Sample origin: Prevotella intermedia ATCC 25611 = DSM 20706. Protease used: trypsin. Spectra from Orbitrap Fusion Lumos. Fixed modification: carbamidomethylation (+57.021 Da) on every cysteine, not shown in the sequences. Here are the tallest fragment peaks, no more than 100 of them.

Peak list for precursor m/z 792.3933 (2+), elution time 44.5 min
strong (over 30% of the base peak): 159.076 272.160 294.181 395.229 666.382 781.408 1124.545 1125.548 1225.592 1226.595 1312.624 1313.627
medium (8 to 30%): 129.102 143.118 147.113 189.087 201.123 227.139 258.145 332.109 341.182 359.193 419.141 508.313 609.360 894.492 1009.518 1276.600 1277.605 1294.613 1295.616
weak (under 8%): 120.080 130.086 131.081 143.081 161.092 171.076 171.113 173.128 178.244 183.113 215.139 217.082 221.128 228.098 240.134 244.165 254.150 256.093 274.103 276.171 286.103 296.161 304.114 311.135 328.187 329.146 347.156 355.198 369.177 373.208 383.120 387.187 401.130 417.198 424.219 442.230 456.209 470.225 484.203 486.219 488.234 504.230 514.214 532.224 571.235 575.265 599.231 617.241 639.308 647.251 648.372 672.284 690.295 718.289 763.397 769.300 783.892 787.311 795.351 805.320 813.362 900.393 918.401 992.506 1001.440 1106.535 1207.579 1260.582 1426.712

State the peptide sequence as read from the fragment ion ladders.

The 2+ precursor at m/z 792.3933 corresponds to a neutral mass of 1582.772 Da.

We read the y series from the C-terminus, starting from water plus a proton (19.018):
y1 147.113: +128.095 = K
y2 294.181: +147.068 = F
y3 395.229: +101.048 = T
y4 508.313: +113.084 = L/I
y5 609.360: +101.047 = T
y6 666.382: +57.022 = G
y7 781.408: +115.026 = D
y8 894.492: +113.084 = L/I
y9 1009.518: +115.026 = D
y10 1124.545: +115.027 = D
y11 1225.592: +101.047 = T
y12 1312.624: +87.032 = S
From the final y ion to the whole peptide (MH+): 271.16 = a stretch that the mass alone does not identify

b ladder (N-terminus first), start = proton (1.007):
b2 159.076: +158.069 = a gap, perhaps A + S, or G + T
b3 272.160: +113.084 = L/I
b4 359.193: +87.033 = S
b6 575.265: +216.072 = a gap, perhaps D + T, or E + S
b7 690.295: +115.030 = D
b9 918.401: +228.106 = a gap, perhaps D + L/I, or E + V, or M + P

Sequence with mass gaps: <gap 158.069>LSTDDLDGTLTFK. Read L as L or I.

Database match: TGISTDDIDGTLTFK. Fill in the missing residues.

158.069 Da is TG, whose residues add up to 158.069.
Whole peptide: calculated 1582.773 Da, measured 1582.772.

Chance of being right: 0.99
Fragment assignments: y12 M+1 = 1313.627 | y12 = 1312.624 | y6 = 666.382 | y7 = 781.408 | y10 M+1 = 1125.548 | y11 M+1 = 1226.595 | y3 = 395.229 | y10 = 1124.545 | b2 = 159.076 | b3 = 272.160 | y11 = 1225.592 | y2 = 294.181 | y9 = 1009.518 | y8 = 894.492 | y4 = 508.313 | internal IS = 201.123 | b4-H2O = 341.182 | y1 = 147.113 | b4 = 359.193 | internal STDD = 419.141 | y12-H2O M+1 = 1295.616 | y12-H2O = 1294.613 | internal GI-CO = 143.118 | internal ST = 189.087 | y5 = 609.360 | internal GIS = 258.145 | internal TDD = 332.109 | y1-H2O = 129.102 | internal ST-H2O = 171.076 | a2 = 131.081 | b3-H2O = 254.150 | b7 = 690.295 | internal STD-H2O = 286.103 | a3 = 244.165 | internal ST-CO = 161.092 | y1-NH3 = 130.086 | y6-H2O = 648.372 | b7-H2O = 672.284 | y10-H2O = 1106.535 | internal DGT = 274.103 | y7-H2O = 763.397 | b5-H2O = 442.230 | y11-H2O = 1207.579 | internal IS-CO = 173.128 | Imm-F = 120.080 | internal GIS-H2O = 240.134 | internal STD = 304.114 | b9-H2O = 900.393 | internal GI = 171.113 | b9 = 918.401 | internal IS-H2O = 183.113 | internal IDGT = 387.187 | internal ISTD = 417.198 | internal GTLT = 373.208 | internal TD = 217.082 | y2-H2O = 276.171 | internal DGT-H2O = 256.093 | b6 = 575.265 | internal TL = 215.139